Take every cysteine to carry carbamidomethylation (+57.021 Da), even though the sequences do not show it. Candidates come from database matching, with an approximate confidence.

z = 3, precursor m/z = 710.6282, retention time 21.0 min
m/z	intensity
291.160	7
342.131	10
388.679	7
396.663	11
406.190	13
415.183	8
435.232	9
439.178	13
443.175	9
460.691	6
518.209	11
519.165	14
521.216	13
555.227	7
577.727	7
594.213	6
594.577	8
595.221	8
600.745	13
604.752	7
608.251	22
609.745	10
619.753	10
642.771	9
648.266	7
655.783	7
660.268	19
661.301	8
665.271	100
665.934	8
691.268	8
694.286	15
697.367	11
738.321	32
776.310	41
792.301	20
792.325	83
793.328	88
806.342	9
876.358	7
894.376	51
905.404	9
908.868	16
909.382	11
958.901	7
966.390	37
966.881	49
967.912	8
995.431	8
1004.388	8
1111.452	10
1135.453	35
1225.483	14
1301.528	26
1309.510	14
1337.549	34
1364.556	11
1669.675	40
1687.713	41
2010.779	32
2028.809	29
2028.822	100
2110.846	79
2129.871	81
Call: TPDEPDHLDDTTQGSDDGSK
Certainty: almost certain, 99%
Lower-ranked matches: nothing close
Modifications: none | Formula: C84H128N24O41 | Mass error: -1.9 ppm | Bond coverage: 14 of 19 | Measured neutral mass: 2128.863 Da | Residues the ladder does not order: P5-D6, D17-K20
Annotated peaks: [(342.131, "internal-PDE"), (396.663, "b7++"), (406.190, "y4"), (415.183, "a4"), (439.178, "y9-NH3++"), (443.175, "b4"), (521.216, "y5"), (608.251, "y6"), (609.745, "b11-H2O++"), (660.268, "b12-H2O++"), (665.271, "y7"), (691.268, "internal-PDEPDH"), (738.321, "y14++"), (776.310, "y8-NH3"), (792.325, "b7"), (793.328, "y8"), (876.358, "y9-H2O"), (894.376, "y9"), (905.404, "b8"), (908.868, "y17++"), (966.390, "y18++"), (995.431, "y10"), (1135.453, "b10"), (1225.483, "y12"), (1337.549, "b12"), (1669.675, "y16-H2O"), (1687.713, "y16"), (2010.779, "y19-H2O"), (2028.822, "y19"), (2129.871, "precursor")]

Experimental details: The digesting enzyme was trypsin. The experiment used timsTOF Pro as its mass spectrometer.